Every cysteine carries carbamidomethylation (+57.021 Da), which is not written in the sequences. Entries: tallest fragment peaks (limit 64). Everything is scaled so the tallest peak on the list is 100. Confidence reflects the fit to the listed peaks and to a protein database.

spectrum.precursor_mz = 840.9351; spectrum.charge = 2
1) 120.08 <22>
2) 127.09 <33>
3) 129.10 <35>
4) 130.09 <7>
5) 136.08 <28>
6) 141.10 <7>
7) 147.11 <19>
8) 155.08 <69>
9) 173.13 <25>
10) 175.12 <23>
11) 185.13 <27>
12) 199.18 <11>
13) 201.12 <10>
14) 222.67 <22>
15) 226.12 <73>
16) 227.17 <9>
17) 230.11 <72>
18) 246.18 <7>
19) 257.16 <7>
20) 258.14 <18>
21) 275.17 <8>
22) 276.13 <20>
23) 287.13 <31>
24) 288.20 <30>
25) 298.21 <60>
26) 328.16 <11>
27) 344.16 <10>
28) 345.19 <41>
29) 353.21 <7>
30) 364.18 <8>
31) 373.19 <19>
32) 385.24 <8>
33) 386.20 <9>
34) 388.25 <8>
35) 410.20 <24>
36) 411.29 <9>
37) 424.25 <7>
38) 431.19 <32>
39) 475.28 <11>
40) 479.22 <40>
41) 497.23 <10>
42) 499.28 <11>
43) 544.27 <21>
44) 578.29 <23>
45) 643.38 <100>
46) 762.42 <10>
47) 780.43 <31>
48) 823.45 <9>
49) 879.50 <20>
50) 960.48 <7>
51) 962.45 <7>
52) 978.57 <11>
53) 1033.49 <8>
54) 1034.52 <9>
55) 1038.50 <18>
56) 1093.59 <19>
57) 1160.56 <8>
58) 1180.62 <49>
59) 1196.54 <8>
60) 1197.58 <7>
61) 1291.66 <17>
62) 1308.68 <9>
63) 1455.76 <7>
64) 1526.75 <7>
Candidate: GPAFQSDVVHPASLQK, probability 0.99
Modifications: none; Precursor error: -4.4 ppm; Share of listed intensity explained: 53%; Source protein: Autophagy-related protein 2 homolog B (Atg2b, Q80XK6); Protein positions: 472-487; Observed mass: 1679.856 Da
Interpreted peaks: 120.08: Imm-F, 127.09: a2, 129.10: y1-18, 130.09: y1-17, 147.11: y1, 155.08: b2, 173.13: internal SL-28, 201.12: internal SL, 226.12: b3, 257.16: y2-18, 258.14: y2-17, 275.17: y2, 276.13: internal FQ, 345.19: a4, 373.19: b4, 388.25: y3, 475.28: y4, 643.38: y6, 762.42: y7-18, 780.43: y7, 879.50: y8, 978.57: y9, 1038.50: b10, 1093.59: y10, 1180.62: y11, 1291.66: y12-17, 1308.68: y12, 1455.76: y13

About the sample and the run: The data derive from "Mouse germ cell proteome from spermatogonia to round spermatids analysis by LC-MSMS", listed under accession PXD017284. Derived from Mus musculus. enzyme=trypsin. Spectra were acquired by HCD fragmentation; the instrument was Q Exactive HF.